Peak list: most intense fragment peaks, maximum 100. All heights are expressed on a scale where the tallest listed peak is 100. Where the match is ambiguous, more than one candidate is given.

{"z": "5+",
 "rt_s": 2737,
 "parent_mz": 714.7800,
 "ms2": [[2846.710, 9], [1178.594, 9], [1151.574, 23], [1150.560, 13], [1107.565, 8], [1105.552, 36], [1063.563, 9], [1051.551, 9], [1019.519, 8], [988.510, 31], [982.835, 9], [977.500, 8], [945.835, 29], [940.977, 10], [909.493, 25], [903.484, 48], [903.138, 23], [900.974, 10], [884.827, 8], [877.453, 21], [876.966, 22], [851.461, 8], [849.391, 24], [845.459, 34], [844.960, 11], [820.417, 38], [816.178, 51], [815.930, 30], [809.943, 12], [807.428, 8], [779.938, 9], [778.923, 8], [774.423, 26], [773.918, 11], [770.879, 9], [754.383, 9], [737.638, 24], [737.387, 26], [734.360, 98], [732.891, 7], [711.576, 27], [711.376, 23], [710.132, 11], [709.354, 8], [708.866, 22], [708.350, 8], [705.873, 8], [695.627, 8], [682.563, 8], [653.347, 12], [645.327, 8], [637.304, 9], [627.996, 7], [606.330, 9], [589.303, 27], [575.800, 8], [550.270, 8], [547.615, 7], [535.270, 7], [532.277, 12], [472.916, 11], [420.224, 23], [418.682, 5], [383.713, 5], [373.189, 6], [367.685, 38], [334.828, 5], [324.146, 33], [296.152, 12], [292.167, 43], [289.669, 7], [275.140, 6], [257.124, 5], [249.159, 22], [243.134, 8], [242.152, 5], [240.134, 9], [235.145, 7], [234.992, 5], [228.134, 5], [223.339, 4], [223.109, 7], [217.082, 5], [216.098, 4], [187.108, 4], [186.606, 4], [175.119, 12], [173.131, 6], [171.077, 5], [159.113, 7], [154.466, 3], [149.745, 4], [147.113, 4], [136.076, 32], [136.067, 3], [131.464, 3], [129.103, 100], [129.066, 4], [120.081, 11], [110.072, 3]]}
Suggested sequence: YKQSVQGAGTSYRNVLQAAIQKSLKDPSNNFR via the M+1 peak
ID confidence: likely
Alternative assignments: YKQSVQGAGTSYRNVLQAAIQ[Deamidated]KSLKDPSNNFR (unlikely)
Precursor neutral mass: 3568.864 Da (M+1 peak)
Identified fragments, assuming the first: 734.360 [y6], 292.167 [b2], 367.685 [y6²⁺], 820.417 [b15²⁺], 845.459 [y15²⁺ iso1], 136.076 [imm. Y], 988.510 [y27³⁺], 945.835 [b26³⁺], 589.303 [y10²⁺], 774.423 [y13²⁺ iso1], 849.391 [y7], 420.224 [b3], 903.138 [y24³⁺], 876.966 [b16²⁺], 708.866 [y12-NH3²⁺], 653.347 [y11²⁺], 175.119 [y1], 120.081 [imm. F], 773.918 [y13²⁺], 844.960 [y15²⁺], 940.977 [b17²⁺], 770.879 [b14²⁺], 637.304 [y5], 606.330 [b5], 1063.563 [y19-NH3²⁺], 550.270 [y4], 275.140 [b2-NH3], 257.124 [int(QGA)]

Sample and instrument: Species sampled: Homo sapiens. Proteins were digested with trypsin. MS2 fragmentation method: HCD.